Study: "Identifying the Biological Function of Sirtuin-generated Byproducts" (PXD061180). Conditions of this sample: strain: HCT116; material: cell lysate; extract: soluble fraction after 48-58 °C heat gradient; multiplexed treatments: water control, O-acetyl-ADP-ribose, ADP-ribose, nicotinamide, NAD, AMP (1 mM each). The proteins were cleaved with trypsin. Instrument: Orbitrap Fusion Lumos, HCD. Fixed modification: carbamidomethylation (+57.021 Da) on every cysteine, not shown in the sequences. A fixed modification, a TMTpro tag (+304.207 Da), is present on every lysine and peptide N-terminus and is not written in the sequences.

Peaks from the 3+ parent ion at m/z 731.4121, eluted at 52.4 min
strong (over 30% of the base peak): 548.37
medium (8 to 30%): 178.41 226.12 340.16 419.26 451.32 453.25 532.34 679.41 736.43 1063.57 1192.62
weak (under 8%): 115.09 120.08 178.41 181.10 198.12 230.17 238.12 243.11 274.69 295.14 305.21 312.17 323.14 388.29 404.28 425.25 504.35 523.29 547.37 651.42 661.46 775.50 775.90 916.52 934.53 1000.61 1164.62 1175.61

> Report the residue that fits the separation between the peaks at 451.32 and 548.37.
Spacing 97.05 -> proline (P), residue mass 97.05.

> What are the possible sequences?
NIFGPTEEPQNIPK (very high)

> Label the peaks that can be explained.
120.08 is imm. F, 198.12 is internal PQ-28, 226.12 is internal PQ, 243.11 is internal QN, 274.69 is y2(2+), 305.21 is tag ion, 340.16 is internal PQN, 419.26 is b1, 451.32 is y1, 453.25 is internal PQNI, 504.35 is a2, 532.34 is b2, 548.37 is y2, 651.42 is a3, 661.46 is y3, 679.41 is b3, 736.43 is b4, 775.50 is y4, 916.52 is b6-18, 934.53 is b6, 1000.61 is y6, 1063.57 is b7, 1164.62 is a8, 1192.62 is b8

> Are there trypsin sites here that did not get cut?
No.

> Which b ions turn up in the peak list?
b1, b2, b3, b4, b6, b7 and b8.

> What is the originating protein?
Jupiter microtubule associated homolog 2 (JPT2, Q9H910), residues 46 to 59.

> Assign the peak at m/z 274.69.
m/z 274.69 is y2(2+): the last 2 residues (PK), charge 2+.